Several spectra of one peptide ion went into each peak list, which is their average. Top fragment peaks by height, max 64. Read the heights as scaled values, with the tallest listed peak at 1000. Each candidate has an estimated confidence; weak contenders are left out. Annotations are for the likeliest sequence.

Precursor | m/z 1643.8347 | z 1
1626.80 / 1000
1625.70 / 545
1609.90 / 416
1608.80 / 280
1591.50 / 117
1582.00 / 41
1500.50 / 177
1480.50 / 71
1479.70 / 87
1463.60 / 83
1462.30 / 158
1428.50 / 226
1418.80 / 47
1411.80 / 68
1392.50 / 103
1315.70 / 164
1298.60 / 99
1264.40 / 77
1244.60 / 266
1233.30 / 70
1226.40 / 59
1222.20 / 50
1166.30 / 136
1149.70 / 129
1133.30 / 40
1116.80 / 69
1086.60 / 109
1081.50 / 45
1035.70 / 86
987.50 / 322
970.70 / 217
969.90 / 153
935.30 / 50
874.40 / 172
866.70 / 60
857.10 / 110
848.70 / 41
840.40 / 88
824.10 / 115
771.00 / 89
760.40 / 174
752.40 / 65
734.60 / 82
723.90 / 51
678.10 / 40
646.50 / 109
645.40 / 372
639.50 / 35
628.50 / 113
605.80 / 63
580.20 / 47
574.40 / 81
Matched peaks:
y5 574.40
y6 645.40
y6 13C 646.50
b9-H2O 752.40
y7 760.40
y8 874.40
y9 987.50
y10 1086.60
y12 1244.60
b14 1298.60
y13 1315.70
b16-H2O 1479.70
b16-H2O 13C 1480.50
prec-H2O 1625.70
prec-NH3 1626.80
Interpretation: SGALAGTVLNDANNQAK
Est. probability: 99%
Mods: none
Molecular formula: C67H114N22O26
Calculated monoisotopic mass: 1642.8275 Da
Explained intensity: 49%
Bonds covered: 9 of 16
Protein's organism: Escherichia coli
Residues whose order the peaks leave open: S1-L4, G6-T7, Q15-K17

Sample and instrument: Material from Escherichia coli was analysed. MS2 fragmentation method: CID. Fragments were measured at unit resolution, so match them within 0.5 m/z.